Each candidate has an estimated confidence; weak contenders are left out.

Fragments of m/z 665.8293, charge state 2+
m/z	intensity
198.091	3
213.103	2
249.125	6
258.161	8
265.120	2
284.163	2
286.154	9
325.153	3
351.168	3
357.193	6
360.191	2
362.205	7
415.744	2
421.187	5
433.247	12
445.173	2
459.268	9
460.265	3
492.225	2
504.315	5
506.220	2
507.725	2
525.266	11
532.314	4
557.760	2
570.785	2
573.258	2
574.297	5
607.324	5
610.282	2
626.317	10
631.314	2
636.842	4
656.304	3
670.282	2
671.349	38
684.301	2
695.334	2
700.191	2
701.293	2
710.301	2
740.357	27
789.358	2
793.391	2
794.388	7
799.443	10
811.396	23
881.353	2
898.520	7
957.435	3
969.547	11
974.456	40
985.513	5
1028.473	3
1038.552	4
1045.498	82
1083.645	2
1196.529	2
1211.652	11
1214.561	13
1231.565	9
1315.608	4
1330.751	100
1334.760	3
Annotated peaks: 362.205 -> y3, 525.266 -> y4, 626.317 -> y5, 740.357 -> y6, 811.396 -> y7, 974.456 -> y8, 1045.498 -> y9, 1231.565 -> y10, 286.154 -> b2, 357.193 -> b3, 793.391 -> y7-H2O, 957.435 -> y8-NH3, 1028.473 -> y9-NH3, 1214.561 -> y10-NH3, 789.358 -> b7-NH3, 258.161 -> a2, 265.120 -> TY internal, 421.187 -> WAY internal, 492.225 -> WAYA internal
Call: VWAYANTYSQK, 99%
Elemental formula: C62H87N15O18
Theoretical neutral mass: 1329.6354 Da
Precursor error: +6.5 ppm
Cleavages seen: 8 of 10
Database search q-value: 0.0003
Neutral mass: 1329.644 Da
Residues the ladder does not order: S9-K11

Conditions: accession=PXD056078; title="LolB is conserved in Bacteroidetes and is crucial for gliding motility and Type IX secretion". Taxonomy: Flavobacterium johnsoniae. Outer membrane fractions of Flavobacterium johnsoniae wild type and lolA1 or lolB1 deletion strains grown in rich CYE medium were compared by label-free proteomics. The aim was to see which outer membrane proteins and lipoproteins, especially gliding and Type IX secretion components, depend on LolA1 and LolB1. Proteins were proteolysed with trypsin. The spectra were recorded on timsTOF Pro.